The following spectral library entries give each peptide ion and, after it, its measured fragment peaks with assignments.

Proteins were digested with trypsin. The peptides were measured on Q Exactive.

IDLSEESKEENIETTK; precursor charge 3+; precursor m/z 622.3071
• 120.081 → 13,
• 129.102 → 100 (y1-H2O),
• 130.087 → 20 (y1-NH3),
• 136.076 → 17,
• 147.113 → 30 (y1),
• 157.133 → 10,
• 173.128 → 9,
• 183.113 → 37,
• 189.087 → 13 (internal SE-CO),
• 199.071 → 12 (internal SE-H2O),
• 201.123 → 78 (a2),
• 213.086 → 8,
• 215.139 → 7 (internal IE-CO),
• 216.134 → 17 (internal SK),
• 217.082 → 28 (internal SE),
• 219.113 → 10,
• 229.118 → 67 (b2),
• 230.150 → 11 (y2-H2O),
• 233.095 → 8,
• 243.133 → 7 (internal IE),
• 248.161 → 27 (y2),
• 259.092 → 7 (internal EE),
• 298.140 → 10 (internal DLS-H2O),
• 312.154 → 8,
• 316.150 → 7 (internal DLS),
• 346.125 → 14 (internal SEE),
• 349.208 → 34 (y3),
• 427.180 → 6,
• 460.239 → 11 (y4-H2O),
• 478.252 → 21 (y4),
• 589.801 → 9 (y10++),
• 591.336 → 8 (y5),
• 662.307 → 8,
• 705.379 → 12 (y6),
• 762.356 → 15 (y13++),
• 834.419 → 15 (y7),
• 963.462 → 28 (y8),
• 1091.557 → 11 (y9),
• 1178.588 → 14 (y10),
• 1307.615 → 6
Confidence in the match: 99%

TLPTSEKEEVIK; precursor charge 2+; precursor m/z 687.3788
• 120.081 → 5,
• 129.102 → 78 (y1-H2O),
• 130.086 → 17 (y1-NH3),
• 136.076 → 7,
• 143.118 → 7,
• 147.113 → 27 (y1),
• 169.097 → 6,
• 171.113 → 23 (internal PT-CO),
• 175.119 → 10,
• 186.124 → 22,
• 187.144 → 100 (a2),
• 199.108 → 18 (internal PT),
• 215.139 → 13 (b2),
• 217.081 → 5 (internal SE),
• 226.119 → 8,
• 240.135 → 6,
• 242.185 → 6 (y2-H2O),
• 246.156 → 12,
• 260.197 → 11 (y2),
• 415.181 → 7 (internal PTSE),
• 488.311 → 5 (y4),
• 531.787 → 11 (y9++),
• 536.781 → 6,
• 543.280 → 7 (internal PTSEK),
• 580.314 → 41 (y10++),
• 599.341 → 8 (y5-H2O),
• 617.353 → 8 (y5),
• 654.311 → 7,
• 702.334 → 6,
• 745.449 → 9 (y6),
• 778.380 → 7,
• 801.361 → 12,
• 803.378 → 7,
• 815.410 → 5,
• 877.437 → 6,
• 900.431 → 22,
• 961.521 → 21 (y8),
• 1013.517 → 11,
• 1062.567 → 16 (y9),
• 1159.621 → 26 (y10)
Confidence in the match: 99%